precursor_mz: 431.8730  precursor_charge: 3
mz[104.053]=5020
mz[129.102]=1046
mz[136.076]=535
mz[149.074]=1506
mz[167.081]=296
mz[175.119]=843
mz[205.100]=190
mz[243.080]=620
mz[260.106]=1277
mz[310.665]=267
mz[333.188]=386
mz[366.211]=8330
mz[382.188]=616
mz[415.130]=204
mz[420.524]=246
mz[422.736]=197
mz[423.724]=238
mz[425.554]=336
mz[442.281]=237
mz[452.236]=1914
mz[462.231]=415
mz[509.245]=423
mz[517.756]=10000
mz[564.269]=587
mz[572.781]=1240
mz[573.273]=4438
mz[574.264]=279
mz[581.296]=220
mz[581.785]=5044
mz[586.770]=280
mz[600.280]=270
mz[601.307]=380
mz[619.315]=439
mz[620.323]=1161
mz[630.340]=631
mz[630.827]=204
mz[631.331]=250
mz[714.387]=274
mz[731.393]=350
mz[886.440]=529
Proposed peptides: {"MQMGDLREASR": "firm, 99%"}
Molecular formula: C50H88N18O18S2 | Calculated mass: 1292.5965 Da | Precursor error: +0.5 ppm | Backbone bonds with an ion: 8 of 10 | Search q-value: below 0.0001 | Protein's organism: Akkermansia muciniphila
Peak assignments: 104.05 [imm. M] | 175.12 [y1] | 243.08 [b2-NH3] | 260.11 [b2] | 333.19 [y3] | 366.21 [y6 2+] | 423.72 [y7 2+] | 452.24 [y8 2+] | 462.23 [y4] | 509.25 [y9-NH3 2+] | 517.76 [y9 2+] | 572.78 [y10-H2O 2+] | 573.27 [y10-NH3 2+] | 581.79 [y10 2+] | 601.31 [y5-NH3] | 714.39 [y6-NH3] | 886.44 [y8-NH3]

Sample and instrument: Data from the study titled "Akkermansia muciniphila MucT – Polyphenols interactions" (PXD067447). This one is from Akkermansia muciniphila ATCC BAA-835. Conditions of this sample: strain: MucT (ATCC BAA-835); material: cells; medium: basal medium; treatment: vehicle control; time: 12 h. Proteins were cut into peptides with trypsin. How were the spectra acquired? On Orbitrap Exploris 480, using HCD.